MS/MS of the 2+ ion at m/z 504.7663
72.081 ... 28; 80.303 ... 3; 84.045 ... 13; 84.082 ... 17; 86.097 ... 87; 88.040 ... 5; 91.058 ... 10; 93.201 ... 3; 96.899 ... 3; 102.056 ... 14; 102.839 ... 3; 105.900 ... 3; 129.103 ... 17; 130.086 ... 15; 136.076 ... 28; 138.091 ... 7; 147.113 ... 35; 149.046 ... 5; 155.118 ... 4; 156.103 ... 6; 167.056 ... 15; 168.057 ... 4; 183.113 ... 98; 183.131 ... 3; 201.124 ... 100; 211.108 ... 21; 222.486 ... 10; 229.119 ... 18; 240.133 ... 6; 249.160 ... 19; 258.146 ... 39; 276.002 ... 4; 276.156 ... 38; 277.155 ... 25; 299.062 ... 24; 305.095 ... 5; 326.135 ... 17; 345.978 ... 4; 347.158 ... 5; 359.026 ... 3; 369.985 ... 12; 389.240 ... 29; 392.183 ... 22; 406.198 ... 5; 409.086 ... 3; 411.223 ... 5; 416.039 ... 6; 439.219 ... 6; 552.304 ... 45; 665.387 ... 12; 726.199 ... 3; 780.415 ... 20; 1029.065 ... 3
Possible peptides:
- EVDLYLEK, 0.99
Calculated mass: 1007.5175 Da
Precursor mass error: +0.5 ppm
Explained intensity: 72%
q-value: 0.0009
Protein: Glutamate synthase [NADH] (SMACR_02431, A0A8S8ZNE8)
Position in protein: 2084-2091
Residues whose order the peaks leave open: E1-V2
Assigned peaks: 201.124 -> a2; 86.097 -> imm. L/I; 552.304 -> y4; 258.146 -> y2-18; 276.156 -> y2; 147.113 -> y1; 389.240 -> y3; 72.081 -> imm. V; 136.076 -> imm. Y; 277.155 -> int LY; 392.183 -> int DLY; 211.108 -> b2-18; 780.415 -> y6; 249.160 -> int LY-28; 229.119 -> b2; 84.082 -> imm. K-17; 129.103 -> y1-18; 326.135 -> b3-18; 130.086 -> y1-17; 102.056 -> a1; 84.045 -> imm. E-18; 665.387 -> y5; 439.219 -> b4-18; 88.040 -> imm. D; 406.198 -> int YLE

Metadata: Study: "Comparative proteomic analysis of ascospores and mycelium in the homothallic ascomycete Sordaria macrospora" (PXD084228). The sample comes from Sordaria macrospora. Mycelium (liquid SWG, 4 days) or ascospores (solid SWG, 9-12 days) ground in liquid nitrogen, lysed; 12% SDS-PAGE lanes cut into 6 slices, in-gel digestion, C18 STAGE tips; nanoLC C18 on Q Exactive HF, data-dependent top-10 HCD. Experimental condition: genotype: wild type; medium: SWG medium. The proteins underwent trypsin digestion. Spectra were acquired by HCD fragmentation; the instrument was Q Exactive HF.